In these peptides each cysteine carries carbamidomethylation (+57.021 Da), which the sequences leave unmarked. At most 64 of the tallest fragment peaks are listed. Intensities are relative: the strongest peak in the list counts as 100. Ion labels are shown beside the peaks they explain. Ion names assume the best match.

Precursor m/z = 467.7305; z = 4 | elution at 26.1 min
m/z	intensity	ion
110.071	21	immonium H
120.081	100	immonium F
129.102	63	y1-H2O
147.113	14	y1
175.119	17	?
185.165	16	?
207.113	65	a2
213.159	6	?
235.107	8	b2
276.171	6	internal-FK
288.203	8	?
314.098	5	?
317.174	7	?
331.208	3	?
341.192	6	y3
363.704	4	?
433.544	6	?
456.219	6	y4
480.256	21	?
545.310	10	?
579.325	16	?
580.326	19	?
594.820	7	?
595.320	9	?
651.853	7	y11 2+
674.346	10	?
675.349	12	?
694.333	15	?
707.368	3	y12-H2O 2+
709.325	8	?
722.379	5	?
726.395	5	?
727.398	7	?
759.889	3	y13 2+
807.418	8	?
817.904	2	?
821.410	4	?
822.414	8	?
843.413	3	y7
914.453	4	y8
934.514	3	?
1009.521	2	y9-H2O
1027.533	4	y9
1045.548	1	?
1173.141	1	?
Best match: SFDSEFKLACKVDGHK
Confidence in the match: near certain, 99%
PTMs: only the fixed ones; Elemental formula: C82H126N22O26S; Calculated monoisotopic mass: 1866.8934 Da; Matched intensity: 56%; Bond coverage: 9 of 15; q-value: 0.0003; Species: Homo sapiens; Stretches of unproven order: S1-F2, S4-E5, F6-K7, C10-V12, G14-H15

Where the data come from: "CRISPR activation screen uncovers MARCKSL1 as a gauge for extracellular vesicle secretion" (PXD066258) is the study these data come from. Species sampled: Homo sapiens. The digesting enzyme was trypsin. Note that fragmentation was by HCD.